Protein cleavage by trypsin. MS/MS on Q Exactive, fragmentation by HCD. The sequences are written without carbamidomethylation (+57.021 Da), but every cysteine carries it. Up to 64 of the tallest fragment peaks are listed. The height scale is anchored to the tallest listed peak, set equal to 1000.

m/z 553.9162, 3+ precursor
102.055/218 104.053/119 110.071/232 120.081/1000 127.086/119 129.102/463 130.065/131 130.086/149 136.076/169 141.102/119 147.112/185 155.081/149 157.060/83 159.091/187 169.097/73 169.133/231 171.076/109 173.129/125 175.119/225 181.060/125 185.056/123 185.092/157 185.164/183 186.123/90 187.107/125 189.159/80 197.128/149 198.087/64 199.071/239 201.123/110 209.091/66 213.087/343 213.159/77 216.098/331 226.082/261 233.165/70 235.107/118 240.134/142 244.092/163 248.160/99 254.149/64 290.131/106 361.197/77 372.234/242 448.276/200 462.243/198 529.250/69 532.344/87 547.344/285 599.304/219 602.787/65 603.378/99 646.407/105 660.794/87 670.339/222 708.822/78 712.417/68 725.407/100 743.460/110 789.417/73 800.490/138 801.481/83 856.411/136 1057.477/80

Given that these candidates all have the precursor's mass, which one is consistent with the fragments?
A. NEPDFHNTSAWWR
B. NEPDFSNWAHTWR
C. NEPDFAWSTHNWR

Option B.

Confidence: 0.99
Peaks accounted for:
F immonium 120.081
a2 216.098
b2-H2O 226.082
H immonium 110.071
y1 175.119
y5 670.339
y4 599.304
E immonium 102.055
y3 462.243
W immonium 159.091
b2 244.092
y6 856.411
y8 1057.477
y11^2 708.822
y2 361.197
y8^2 529.250
y9^2 602.787